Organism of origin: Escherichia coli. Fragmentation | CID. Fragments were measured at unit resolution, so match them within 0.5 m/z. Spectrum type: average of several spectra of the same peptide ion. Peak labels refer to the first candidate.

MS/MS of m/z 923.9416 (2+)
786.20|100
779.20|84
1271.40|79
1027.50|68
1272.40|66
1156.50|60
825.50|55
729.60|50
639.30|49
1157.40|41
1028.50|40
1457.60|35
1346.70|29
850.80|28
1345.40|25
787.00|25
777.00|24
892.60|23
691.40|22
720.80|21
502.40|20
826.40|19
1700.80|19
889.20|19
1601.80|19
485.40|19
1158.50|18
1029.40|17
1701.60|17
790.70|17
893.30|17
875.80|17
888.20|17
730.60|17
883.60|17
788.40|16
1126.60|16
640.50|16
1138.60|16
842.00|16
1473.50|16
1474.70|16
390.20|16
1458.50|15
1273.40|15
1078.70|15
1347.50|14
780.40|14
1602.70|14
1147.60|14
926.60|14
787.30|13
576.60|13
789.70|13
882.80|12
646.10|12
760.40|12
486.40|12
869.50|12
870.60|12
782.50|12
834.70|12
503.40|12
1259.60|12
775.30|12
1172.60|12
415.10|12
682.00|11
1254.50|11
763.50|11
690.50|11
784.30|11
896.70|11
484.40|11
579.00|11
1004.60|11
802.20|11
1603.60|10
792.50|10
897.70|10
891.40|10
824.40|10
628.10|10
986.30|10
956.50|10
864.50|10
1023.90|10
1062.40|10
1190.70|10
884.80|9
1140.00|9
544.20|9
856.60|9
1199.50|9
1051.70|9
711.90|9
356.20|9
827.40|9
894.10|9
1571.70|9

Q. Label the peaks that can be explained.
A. 502.40 -> y4 | 639.30 -> y5 | 825.50 -> y6 | 926.60 -> y7 | 1027.50 -> y8 | 1156.50 -> y9 | 579.00 -> y9 2+ | 1271.40 -> y10 | 1457.60 -> y11 | 729.60 -> y11 2+ | 786.20 -> y12 2+ | 390.20 -> b3 | 691.40 -> b5 | 1345.40 -> b10 | 1473.50 -> b11 | 1601.80 -> b12 | 1700.80 -> b13 | 356.20 -> y3-H2O | 1254.50 -> y10-NH3 | 802.20 -> b6-H2O | 826.40 -> y6 isotope | 1028.50 -> y8 isotope | 1157.40 -> y9 isotope | 1272.40 -> y10 isotope | 1458.50 -> y11 isotope | 1474.70 -> b11 isotope | 1602.70 -> b12 isotope

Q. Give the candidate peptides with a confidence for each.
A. FELWDETTWHQQVK - 99%

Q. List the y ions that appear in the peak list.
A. y4, y5, y6, y7, y8, y9, y10, y11 and y12.

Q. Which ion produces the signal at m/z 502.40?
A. m/z 502.40 = y4; the last 4 residues (QQVK), charge 1+.

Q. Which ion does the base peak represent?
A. The identity of the m/z 786.20 peak is y12 2+: the last 12 residues (LWDETTWHQQVK), charge 2+.

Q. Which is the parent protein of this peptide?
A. Transcriptional regulator MraZ (mraZ, P22186), residues 117 to 130.